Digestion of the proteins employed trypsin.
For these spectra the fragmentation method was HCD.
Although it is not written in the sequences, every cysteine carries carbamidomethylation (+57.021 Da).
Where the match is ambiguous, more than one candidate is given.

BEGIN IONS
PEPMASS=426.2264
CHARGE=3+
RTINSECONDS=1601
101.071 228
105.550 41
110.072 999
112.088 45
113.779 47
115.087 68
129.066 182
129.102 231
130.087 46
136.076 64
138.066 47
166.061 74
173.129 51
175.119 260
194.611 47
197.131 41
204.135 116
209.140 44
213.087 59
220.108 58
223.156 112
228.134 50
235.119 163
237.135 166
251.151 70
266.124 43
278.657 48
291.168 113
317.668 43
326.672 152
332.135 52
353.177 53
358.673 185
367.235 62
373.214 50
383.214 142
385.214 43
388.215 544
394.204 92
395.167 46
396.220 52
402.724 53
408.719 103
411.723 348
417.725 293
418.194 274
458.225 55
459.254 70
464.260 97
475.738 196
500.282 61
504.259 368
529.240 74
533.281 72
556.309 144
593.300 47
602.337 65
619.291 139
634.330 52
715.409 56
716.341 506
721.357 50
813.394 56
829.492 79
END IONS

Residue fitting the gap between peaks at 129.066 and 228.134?
The gap is 99.068, which matches valine (V), residue mass 99.068.

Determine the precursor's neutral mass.
Evaluating 3 × (m/z − 1.00728) gives 1275.657 Da.

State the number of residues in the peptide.
Peptide length = 13 residues.

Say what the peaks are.
a2+: 101.07
imm H: 110.07
b2+: 129.07
y1-H2O+: 129.10
y1-NH3+: 130.09
y4++: 194.61
y2+: 204.14
b3+: 228.13
y6++: 278.66
y3+: 291.17
y4+: 388.22
internal-HQE: 395.17
y5+: 459.25
b5+: 464.26
y9++: 475.74
y6+: 556.31
b7+: 721.36

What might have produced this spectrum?
GAVVHQEPAPSGK [0.99]

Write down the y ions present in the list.
y2, y3, y4, y5, y6 and y9.

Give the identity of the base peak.
The m/z 110.072 peak is imm H, meaning the immonium ion of histidine.